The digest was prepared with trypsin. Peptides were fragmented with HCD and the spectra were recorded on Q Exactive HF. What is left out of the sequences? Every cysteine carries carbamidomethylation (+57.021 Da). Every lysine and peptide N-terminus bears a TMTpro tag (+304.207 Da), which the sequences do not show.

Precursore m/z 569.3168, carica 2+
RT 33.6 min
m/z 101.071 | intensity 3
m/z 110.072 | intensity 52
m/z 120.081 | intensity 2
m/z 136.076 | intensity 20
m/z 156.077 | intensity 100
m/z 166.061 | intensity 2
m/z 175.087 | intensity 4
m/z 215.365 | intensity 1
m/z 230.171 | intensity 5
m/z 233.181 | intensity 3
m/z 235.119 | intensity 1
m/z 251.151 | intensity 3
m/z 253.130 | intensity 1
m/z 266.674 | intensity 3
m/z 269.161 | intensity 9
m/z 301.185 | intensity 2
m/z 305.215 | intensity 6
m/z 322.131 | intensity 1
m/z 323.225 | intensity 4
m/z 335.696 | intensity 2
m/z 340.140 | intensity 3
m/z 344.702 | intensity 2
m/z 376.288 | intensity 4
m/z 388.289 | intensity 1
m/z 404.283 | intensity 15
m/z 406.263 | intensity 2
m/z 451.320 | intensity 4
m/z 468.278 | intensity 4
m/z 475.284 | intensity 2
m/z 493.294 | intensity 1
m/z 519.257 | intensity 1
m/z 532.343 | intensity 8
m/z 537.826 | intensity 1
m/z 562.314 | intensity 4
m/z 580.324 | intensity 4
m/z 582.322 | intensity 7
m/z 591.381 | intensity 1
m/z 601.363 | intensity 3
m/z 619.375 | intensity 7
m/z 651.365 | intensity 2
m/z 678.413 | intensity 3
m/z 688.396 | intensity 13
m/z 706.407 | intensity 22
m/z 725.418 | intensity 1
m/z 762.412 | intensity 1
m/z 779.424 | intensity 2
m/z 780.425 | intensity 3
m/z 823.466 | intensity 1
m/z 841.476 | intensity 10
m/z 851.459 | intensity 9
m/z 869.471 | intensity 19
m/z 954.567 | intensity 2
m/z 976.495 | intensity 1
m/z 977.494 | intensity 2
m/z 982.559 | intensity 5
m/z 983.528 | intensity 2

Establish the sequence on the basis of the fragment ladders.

Precursor: m/z 569.3168; charge: 2+; neutral mass: 1136.619 Da.

y series, C-terminal end first, starting from the mass of water plus a proton (19.018):
y1 156.077: +137.059 = H
y2 269.161: +113.084 = L/I
y4 519.257: +250.096 = a gap (could be S + Y, in either order)
End of the y ladder to MH+: 618.37 = a gap that this step does not resolve

The b-ion series, read from the N-terminus, with a start of 1.007 (one proton):
b1 404.283: +403.276 = V with the terminal +304.21
b2 532.343: +128.060 = Q
b3 619.375: +87.032 = S
b4 706.407: +87.032 = S
b5 869.471: +163.064 = Y
b6 982.559: +113.088 = L/I
From the final b ion to the whole peptide (MH+ minus water): 137.06 = H

The match is VQSSYLH (calculated mass 1136.615 Da). The mass differences alone cannot distinguish L from I.

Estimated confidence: very high, 99%
Peak identities: 101.071 immonium Q, 110.072 immonium H, 136.076 immonium Y, 156.077 y1, 251.151 y2-H2O, 269.161 y2, 305.215 tag ion, 376.288 a1, 404.283 b1, 519.257 y4, 532.343 b2, 591.381 a3, 601.363 b3-H2O, 619.375 b3, 678.413 a4, 688.396 b4-H2O, 706.407 b4, 841.476 a5, 851.459 b5-H2O, 869.471 b5, 982.559 b6